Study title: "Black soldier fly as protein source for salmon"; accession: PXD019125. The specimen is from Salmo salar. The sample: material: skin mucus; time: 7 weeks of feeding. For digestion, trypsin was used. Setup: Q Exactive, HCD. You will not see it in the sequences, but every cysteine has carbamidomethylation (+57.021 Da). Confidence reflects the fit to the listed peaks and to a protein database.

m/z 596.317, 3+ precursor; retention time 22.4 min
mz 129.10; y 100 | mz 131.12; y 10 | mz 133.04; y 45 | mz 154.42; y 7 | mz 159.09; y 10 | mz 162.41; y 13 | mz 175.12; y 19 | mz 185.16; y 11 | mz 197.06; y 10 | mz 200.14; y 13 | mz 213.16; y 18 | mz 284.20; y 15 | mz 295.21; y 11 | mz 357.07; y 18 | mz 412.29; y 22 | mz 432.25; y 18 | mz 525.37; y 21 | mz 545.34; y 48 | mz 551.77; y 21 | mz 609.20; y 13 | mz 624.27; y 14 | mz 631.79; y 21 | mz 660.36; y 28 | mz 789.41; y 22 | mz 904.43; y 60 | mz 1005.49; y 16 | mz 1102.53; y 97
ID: KAIVICPTDEDLKER, probability 99%
PTMs: only the fixed ones
Theoretical neutral mass: 1785.9295 Da
Matched intensity: 72%
Bonds covered: 11 of 14
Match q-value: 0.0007
Measured neutral mass: 1785.929 Da
Residues whose order the peaks leave open: K1-A2, I3-V4, K13-E14
Fragment assignments:
Imm-C(cam)	133.04
y1	175.12
internal-IV-CO	185.16
b2	200.14
internal-IV	213.16
internal-AIV	284.20
b3-H2O	295.21
b4	412.29
y3	432.25
b5	525.37
y4	545.34
y9 2+	551.77
y10 2+	631.79
y5	660.36
y6	789.41
y7	904.43
y8	1005.49
y9	1102.53